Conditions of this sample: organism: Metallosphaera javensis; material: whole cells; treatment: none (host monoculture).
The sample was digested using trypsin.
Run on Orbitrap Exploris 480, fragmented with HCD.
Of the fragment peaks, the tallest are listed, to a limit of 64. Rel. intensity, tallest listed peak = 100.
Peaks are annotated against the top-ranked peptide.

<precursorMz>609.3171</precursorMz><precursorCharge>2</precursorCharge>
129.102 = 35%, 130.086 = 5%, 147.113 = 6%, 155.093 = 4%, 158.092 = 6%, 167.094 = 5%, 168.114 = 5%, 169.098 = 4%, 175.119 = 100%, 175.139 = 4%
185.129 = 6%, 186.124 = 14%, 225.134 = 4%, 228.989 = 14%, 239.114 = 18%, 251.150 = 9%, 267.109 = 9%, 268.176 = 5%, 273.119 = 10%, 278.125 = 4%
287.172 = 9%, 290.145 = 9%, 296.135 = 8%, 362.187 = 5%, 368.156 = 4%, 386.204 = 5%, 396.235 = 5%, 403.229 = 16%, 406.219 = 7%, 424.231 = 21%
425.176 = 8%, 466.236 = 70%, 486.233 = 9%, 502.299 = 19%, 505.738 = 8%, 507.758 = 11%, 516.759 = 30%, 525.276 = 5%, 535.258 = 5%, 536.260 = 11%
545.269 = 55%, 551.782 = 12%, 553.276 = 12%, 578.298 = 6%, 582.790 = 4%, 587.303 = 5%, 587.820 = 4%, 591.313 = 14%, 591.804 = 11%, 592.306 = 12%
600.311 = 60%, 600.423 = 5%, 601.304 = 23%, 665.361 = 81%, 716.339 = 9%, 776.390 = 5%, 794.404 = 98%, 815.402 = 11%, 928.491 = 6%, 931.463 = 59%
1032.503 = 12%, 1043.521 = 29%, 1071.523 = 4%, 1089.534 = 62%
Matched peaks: y1 (175.119) | y2 (290.145) | y3 (403.229) | y4 (502.299) | y5 (665.361) | y6 (794.404) | y7 (931.463) | y7^2 (466.236) | y8 (1032.503) | y8^2 (516.759) | y9 (1089.534) | y9^2 (545.269) | b2 (186.124) | b3 (287.172) | b4 (424.231) | b5 (553.276) | b6 (716.339) | b7 (815.402) | b8 (928.491) | b9 (1043.521) | y1-NH3 (158.092) | y2-NH3 (273.119) | y3-NH3 (386.204) | y6-H2O (776.390) | y8-H2O^2 (507.758) | y9-H2O (1071.523) | y9-H2O^2 (536.260) | b2-H2O (168.114) | b2-NH3 (169.098) | b4-H2O (406.219) | b5-H2O (535.258) | a4 (396.235) | a5 (525.276) | precursor-H2O^2 (600.311) | internal TH (239.114) | internal HE (267.109) | internal GTH-H2O (278.125) | internal GTH (296.135) | internal THE (368.156) | internal GTHE (425.176)
Possible sequences:
1) KGTHEYVIDR | almost certain, 99%
Chemical formula: C53H84N16O17; Monoisotopic mass: 1216.6200 Da; Mass error: -0.3 ppm; Neutral mass: 1216.620 Da; Order not fixed by the main ion series: none